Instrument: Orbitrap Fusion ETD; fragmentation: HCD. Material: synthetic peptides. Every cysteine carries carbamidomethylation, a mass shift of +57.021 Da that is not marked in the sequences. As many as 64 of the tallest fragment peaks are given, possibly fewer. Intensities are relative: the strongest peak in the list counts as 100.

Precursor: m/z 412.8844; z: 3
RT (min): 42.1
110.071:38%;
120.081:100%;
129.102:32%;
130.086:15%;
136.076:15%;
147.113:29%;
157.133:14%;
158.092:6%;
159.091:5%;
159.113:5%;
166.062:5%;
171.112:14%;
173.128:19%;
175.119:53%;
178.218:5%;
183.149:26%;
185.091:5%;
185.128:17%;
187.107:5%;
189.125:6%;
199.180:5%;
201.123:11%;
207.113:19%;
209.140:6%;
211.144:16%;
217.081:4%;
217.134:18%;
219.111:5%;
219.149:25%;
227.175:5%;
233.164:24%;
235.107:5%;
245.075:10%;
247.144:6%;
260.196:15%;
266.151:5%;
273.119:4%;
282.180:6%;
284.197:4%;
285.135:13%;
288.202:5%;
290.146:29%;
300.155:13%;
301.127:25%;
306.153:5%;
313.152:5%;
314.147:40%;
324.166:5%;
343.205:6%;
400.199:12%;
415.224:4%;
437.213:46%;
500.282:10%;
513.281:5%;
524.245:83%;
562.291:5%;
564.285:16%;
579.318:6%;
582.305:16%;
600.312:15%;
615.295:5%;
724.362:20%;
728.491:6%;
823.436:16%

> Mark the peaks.
175.119 -> y1 +R; 290.146 -> y2 +D; 437.213 -> y3 +F; 219.111 -> y3(2+); 524.245 -> y4 +S; 724.362 -> y6 +SI; 823.436 -> y7 +V; 513.281 -> b4; 600.312 -> b5 +S; 158.092 -> y1-NH3; 273.119 -> y2-NH3; 582.305 -> b5-H2O; 159.113 -> internal VS-CO; 173.128 -> internal SI-CO; 187.107 -> internal VS; 201.123 -> internal SI; 207.113 -> internal SF-CO; 235.107 -> internal SF; 301.127 -> internal YH; 306.153 -> internal HVS-H2O; 324.166 -> internal HVS; 400.199 -> internal YHV; 110.071 -> imm. H; 120.081 -> imm. F; 136.076 -> imm. Y

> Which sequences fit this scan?
1. LYHVSISFDR, very strong